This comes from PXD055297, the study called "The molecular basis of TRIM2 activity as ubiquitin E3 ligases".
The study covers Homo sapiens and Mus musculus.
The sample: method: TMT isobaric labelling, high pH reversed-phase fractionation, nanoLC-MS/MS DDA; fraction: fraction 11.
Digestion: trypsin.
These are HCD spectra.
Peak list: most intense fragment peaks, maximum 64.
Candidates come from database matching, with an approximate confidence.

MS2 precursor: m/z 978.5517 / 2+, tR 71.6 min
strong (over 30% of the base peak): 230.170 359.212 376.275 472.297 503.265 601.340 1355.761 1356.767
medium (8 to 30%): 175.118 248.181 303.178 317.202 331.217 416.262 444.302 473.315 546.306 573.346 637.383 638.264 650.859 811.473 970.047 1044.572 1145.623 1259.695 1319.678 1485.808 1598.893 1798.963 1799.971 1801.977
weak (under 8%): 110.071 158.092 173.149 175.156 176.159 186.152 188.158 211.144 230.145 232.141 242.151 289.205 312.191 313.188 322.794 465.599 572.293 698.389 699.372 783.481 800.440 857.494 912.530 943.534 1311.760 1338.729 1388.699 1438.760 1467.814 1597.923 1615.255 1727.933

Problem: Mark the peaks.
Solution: 175.118 y1+, 232.141 y2+, 303.178 y3+, 416.262 y4+, 943.534 y9+, 1044.572 y10+, 1145.623 y11+, 1355.761 y13+, 359.212 b1+, 472.297 b2+, 601.340 b3+, 698.389 b4+, 811.473 b5+, 912.530 b6+, 158.092 y1-NH3+, 1338.729 y13-NH3+, 331.217 a1+, 444.302 a2+, 573.346 a3+, 783.481 a5+, 970.047 precursor-NH3++, 211.144 int PI, 242.151 int LQ, 312.191 int PIT, 313.188 int QAL, 230.170 tag ion

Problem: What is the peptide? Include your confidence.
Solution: [TMT6plex]-ELEPITTSQALQIAGR
Estimated confidence: 99%

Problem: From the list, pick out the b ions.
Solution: b1, b2, b3, b4, b5 and b6.

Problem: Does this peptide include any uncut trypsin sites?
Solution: There are none.

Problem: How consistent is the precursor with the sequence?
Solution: Theoretical m/z = 978.5518, thus error = -0.1 ppm.

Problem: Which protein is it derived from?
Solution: ATP-dependent RNA helicase SUPV3L1, mitochondrial (SUPV3L1, Q8IYB8, Homo sapiens), residues 455 to 470; it is shared, with other genes numbering 1.